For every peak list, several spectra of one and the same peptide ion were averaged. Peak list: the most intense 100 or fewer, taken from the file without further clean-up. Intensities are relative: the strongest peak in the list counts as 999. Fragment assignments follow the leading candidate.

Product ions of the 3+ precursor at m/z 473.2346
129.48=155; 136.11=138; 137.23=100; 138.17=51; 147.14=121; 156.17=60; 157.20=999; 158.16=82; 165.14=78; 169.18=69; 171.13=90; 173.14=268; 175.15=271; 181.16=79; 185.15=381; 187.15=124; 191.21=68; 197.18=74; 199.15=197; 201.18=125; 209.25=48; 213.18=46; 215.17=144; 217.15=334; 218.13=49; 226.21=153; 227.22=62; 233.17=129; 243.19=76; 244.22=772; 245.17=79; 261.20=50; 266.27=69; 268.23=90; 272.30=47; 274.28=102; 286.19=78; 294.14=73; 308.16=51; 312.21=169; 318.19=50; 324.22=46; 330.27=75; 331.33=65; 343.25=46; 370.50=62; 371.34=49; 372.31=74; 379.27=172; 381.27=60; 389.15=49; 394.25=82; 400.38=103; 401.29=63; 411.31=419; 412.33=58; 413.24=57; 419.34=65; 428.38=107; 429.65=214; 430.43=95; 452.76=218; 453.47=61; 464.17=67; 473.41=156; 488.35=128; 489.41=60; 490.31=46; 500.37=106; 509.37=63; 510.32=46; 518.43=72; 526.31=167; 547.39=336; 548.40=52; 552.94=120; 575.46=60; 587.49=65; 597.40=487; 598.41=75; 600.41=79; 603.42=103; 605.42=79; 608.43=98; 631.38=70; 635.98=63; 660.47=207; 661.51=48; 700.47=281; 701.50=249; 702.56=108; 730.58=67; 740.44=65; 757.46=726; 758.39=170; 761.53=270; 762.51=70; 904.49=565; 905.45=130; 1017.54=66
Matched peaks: 175.15 (y1), 274.28 (y2), 411.31 (y3), 526.31 (y4), 597.40 (y5), 757.46 (y6), 379.27 (y6²⁺), 904.49 (y7), 452.76 (y7²⁺), 1017.54 (y8), 552.94 (y9²⁺), 185.15 (b2), 394.25 (y3-NH3), 500.37 (y8-H2O²⁺), 608.43 (y10-H2O²⁺), 286.19 (a3), 157.20 (a2 or y1-H2O), 412.33 (y3+i), 598.41 (y5+i), 758.39 (y6+i), 905.45 (y7+i)
Call: ALESLFC[+57.0215]ADHVR
Confidence: 99%
Modified residues: carbamidomethylation on C7 | Calculated mass: 1416.6820 Da | Explained intensity: 39% | Bond coverage: 10 of 11 | Order not shown by the fragments: A1-L2

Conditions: The specimen is from Zea mays. Precursor fragmentation: HCD. The fragment scans are low resolution (about ±0.5 m/z).